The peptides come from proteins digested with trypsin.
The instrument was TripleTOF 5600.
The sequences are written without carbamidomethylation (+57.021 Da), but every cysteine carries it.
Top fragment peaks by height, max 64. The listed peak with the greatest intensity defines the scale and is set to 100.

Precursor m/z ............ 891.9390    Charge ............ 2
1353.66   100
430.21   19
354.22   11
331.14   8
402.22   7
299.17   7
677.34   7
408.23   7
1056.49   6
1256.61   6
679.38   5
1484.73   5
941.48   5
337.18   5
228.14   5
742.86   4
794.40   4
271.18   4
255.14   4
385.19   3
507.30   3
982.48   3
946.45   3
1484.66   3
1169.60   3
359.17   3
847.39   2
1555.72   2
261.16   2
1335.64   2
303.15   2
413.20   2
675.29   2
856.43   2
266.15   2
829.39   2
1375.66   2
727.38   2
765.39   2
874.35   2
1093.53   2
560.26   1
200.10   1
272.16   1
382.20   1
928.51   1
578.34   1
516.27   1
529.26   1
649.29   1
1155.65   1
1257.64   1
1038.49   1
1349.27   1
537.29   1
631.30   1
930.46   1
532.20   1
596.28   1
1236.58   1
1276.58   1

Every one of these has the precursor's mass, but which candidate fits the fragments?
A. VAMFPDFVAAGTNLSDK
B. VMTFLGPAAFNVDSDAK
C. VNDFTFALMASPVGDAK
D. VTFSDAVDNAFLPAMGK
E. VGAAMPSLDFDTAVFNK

Answer: E, VGAAMPSLDFDTAVFNK. The counts of b and y ions that match are 1 for A, 1 for B, 0 for C, 0 for D and 20 for E.

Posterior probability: 0.99
Matched peaks: 200.10 -> internal GAA, 228.14 -> b(3), 261.16 -> y(2), 271.18 -> a(4), 272.16 -> internal TAV, 299.17 -> b(4), 331.14 -> internal GAAM, 402.22 -> a(5), 408.23 -> y(3), 413.20 -> internal PSLD, 430.21 -> b(5), 507.30 -> y(4), 596.28 -> b(7)-H2O, 677.34 -> y(12)^2, 679.38 -> y(6), 727.38 -> b(8), 742.86 -> y(13)^2, 794.40 -> y(7), 941.48 -> y(8), 1038.49 -> y(9)-H2O, 1056.49 -> y(9), 1169.60 -> y(10), 1256.61 -> y(11), 1276.58 -> b(13), 1335.64 -> y(12)-H2O, 1353.66 -> y(12), 1375.66 -> b(14), 1484.73 -> y(13), 1555.72 -> y(14)